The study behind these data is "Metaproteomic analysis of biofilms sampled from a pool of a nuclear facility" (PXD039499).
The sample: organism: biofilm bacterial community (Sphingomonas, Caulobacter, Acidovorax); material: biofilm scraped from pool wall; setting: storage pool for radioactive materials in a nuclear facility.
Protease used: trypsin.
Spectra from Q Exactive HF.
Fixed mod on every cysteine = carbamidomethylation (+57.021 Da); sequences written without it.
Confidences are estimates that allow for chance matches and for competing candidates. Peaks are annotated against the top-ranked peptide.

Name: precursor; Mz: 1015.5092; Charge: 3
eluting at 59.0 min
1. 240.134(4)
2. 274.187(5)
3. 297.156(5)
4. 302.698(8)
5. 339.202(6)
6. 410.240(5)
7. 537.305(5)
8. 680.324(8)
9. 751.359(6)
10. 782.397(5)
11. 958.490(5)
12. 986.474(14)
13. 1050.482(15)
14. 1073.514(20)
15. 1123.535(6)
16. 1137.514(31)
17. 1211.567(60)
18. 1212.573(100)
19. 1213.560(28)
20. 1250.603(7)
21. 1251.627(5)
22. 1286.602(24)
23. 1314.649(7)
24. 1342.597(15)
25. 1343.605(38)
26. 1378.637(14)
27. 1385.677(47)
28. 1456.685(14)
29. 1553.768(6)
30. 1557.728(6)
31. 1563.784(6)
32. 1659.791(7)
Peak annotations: 274.187 y_2 | 680.324 y_5 | 751.359 y_6 | 1050.482 y_9 | 1137.514 y_10 | 1250.603 y_11 | 1378.637 y_13 | 1123.535 b_9 | 1286.602 b_10 | 1385.677 b_11 | 1553.768 b_13 | 1073.514 y_10-CH4SO | 339.202 int(PALG) | 410.240 int(PALGA)
Rank 1: LWELLHSEDYVPALGALSGNQAM[+15.9949]QMVR (confidence 0.45); else LWELLHSEDYVPALGALSGNQAMQM[+15.9949]VR (confidence 0.45)
Precursor neutral mass: 3043.506 Da